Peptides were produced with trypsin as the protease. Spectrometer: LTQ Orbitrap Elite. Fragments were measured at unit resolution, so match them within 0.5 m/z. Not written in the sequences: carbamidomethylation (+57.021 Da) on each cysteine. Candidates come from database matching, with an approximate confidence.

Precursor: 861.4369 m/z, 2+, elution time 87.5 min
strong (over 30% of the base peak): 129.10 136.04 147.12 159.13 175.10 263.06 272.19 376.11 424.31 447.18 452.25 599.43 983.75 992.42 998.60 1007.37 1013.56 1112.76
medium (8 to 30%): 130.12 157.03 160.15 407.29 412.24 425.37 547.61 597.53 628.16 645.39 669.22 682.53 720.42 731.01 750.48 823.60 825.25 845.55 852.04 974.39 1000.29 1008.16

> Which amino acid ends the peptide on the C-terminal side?
The residue is lysine (K).

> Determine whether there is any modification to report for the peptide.
Yes, it has oxidation on M2.

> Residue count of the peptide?
Its length is 15 residues.

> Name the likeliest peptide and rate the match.
1. DM(ox)IAYVPSETPLIEK	0.99

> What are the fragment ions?
- y1-18, 129.10
- Y immonium, 136.04
- y1, 147.12
- b2, 263.06
- b3, 376.11
- b4, 447.18
- y5, 599.43
- y9, 1013.56
- y10, 1112.76

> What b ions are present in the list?
b2, b3 and b4.

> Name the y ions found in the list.
y1, y5, y9 and y10.